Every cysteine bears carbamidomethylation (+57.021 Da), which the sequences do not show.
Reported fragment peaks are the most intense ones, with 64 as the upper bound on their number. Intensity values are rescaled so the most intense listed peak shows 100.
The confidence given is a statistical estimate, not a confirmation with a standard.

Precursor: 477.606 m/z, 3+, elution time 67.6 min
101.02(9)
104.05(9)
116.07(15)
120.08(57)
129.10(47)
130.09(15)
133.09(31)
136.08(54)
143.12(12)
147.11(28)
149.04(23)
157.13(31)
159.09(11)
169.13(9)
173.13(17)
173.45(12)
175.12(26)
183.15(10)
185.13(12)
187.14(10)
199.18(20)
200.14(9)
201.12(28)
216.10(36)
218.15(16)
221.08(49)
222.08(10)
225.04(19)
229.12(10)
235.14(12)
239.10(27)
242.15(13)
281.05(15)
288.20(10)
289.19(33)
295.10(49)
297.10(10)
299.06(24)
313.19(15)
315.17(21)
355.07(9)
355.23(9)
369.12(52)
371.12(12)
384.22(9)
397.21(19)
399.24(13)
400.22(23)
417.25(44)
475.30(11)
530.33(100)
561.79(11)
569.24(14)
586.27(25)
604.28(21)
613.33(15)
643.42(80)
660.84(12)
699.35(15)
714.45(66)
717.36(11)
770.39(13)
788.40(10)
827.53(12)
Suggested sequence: TNVMGTLALLQAAK - weak, 50% / TNVMGTIALLQAAK - weak, 50%
Mass alone cannot separate the I and L versions.
What each peak is for the first candidate:
104.05 → imm(M)
129.10 → y1-H2O
130.09 → y1-NH3
147.11 → y1
157.13 → internal LA-CO
185.13 → internal LA
200.14 → y2-H2O
201.12 → y2-NH3
216.10 → b2
218.15 → y2
242.15 → internal LQ
289.19 → y3
313.19 → internal LQA
315.17 → b3
355.23 → internal LLQ
384.22 → internal LQAA
399.24 → y4-H2O
400.22 → y4-NH3
417.25 → y4
530.33 → y5
586.27 → b6-H2O
604.28 → b6
643.42 → y6
699.35 → b7-H2O
714.45 → y7
717.36 → b7
770.39 → b8-H2O
788.40 → b8

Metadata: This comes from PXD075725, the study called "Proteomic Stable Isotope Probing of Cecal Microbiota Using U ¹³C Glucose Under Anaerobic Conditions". Experimental condition: organism: mouse cecal microbiota; treatment: 100% U-13C glucose labelling; medium: deoxygenated M9 medium with 0.3 g/L sodium thioglycolate; setting: anaerobic incubation. Proteins were proteolysed with trypsin. Acquisition: HCD on Orbitrap Fusion Lumos.